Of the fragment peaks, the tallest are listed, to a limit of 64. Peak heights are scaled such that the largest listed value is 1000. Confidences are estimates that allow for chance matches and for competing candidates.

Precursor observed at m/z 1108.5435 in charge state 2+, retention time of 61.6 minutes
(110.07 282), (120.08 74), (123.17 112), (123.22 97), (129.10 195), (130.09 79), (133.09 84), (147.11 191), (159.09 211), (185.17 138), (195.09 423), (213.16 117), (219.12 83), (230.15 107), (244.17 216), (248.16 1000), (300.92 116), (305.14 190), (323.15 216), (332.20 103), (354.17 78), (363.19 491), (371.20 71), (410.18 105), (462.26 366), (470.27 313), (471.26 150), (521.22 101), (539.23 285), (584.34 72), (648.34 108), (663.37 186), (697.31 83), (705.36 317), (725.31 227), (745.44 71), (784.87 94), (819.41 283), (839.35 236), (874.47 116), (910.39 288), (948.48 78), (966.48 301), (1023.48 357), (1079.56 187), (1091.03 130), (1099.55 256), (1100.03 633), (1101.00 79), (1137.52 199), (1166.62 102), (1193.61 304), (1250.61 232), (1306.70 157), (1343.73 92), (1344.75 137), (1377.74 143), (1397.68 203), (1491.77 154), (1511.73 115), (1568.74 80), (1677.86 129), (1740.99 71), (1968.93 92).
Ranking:
- HGQSEWNALNLFNGWVDTK (confidence 99%)
Formula: C100H142N28O30; Calculated monoisotopic mass: 2215.0447 Da; Mass error: +12.5 ppm; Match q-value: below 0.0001; Measured neutral mass: 2215.072 Da; Order taken from the database: H1-G2
Ions assigned: 147.11 y1, 248.16 y2, 363.19 y3, 462.26 y4, 648.34 y5, 705.36 y6, 819.41 y7, 966.48 y8, 1079.56 y9, 1193.61 y10, 1306.70 y11, 1377.74 y12, 1491.77 y13, 1677.86 y14, 195.09 b2, 323.15 b3, 410.18 b4, 539.23 b5, 725.31 b6, 839.35 b7, 910.39 b8, 1023.48 b9, 1137.52 b10, 1250.61 b11, 1397.68 b12, 1511.73 b13, 1568.74 b14, 784.87 b14^2, 1968.93 b17, 129.10 y1-H2O, 130.09 y1-NH3, 230.15 y2-H2O, 948.48 y8-H2O, 305.14 b3-H2O, 521.22 b5-H2O, 1099.55 prec-H2O^2, 1100.03 prec-NH3^2, 110.07 immonium H, 120.08 immonium F, 159.09 immonium W

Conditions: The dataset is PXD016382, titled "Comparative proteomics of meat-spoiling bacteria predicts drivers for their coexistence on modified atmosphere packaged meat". Sample details: material: bacterial cells; medium: meat simulation medium; time: exponential growth phase. Proteolytic enzyme: trypsin. The measurements used Q Exactive HF-X as the mass spectrometer and HCD for fragmentation.